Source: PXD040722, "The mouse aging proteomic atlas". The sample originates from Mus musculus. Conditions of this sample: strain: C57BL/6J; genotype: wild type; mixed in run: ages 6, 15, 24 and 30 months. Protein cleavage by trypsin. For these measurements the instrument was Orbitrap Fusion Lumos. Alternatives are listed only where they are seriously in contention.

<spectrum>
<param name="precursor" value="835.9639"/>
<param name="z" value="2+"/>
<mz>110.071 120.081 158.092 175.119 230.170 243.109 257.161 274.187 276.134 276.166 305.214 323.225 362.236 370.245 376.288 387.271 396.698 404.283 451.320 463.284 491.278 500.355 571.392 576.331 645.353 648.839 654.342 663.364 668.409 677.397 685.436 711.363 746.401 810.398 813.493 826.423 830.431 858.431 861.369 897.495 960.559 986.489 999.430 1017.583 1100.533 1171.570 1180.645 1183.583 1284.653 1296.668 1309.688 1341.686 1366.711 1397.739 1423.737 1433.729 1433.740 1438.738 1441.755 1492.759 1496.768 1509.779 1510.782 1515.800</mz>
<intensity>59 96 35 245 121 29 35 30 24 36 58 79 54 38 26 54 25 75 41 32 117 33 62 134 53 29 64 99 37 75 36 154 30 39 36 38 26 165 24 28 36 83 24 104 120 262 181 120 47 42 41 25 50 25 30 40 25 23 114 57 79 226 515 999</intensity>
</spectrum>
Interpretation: (tmtpro)-GEYGFQNAILVR (0.65); or (tmtpro)-GEYGFQNALIVR (0.35)
The I/L forms fit the peaks equally well.
Neutral mass: 1669.913 Da
Fragment ions, assuming the first: 120.081 = F immonium, 158.092 = y1-NH3, 175.119 = y1, 257.161 = y2-NH3, 274.187 = y2, 305.214 = whole tag, 362.236 = b1, 370.245 = y3-NH3, 387.271 = y3, 463.284 = a2, 491.278 = b2, 500.355 = y4, 571.392 = y5, 654.342 = b3, 668.409 = y6-NH3, 685.436 = y6, 711.363 = b4, 813.493 = y7, 830.431 = a5, 858.431 = b5, 960.559 = y8, 986.489 = b6, 1017.583 = y9, 1100.533 = b7, 1171.570 = b8, 1180.645 = y10, 1284.653 = b9, 1309.688 = y11, 1397.739 = b10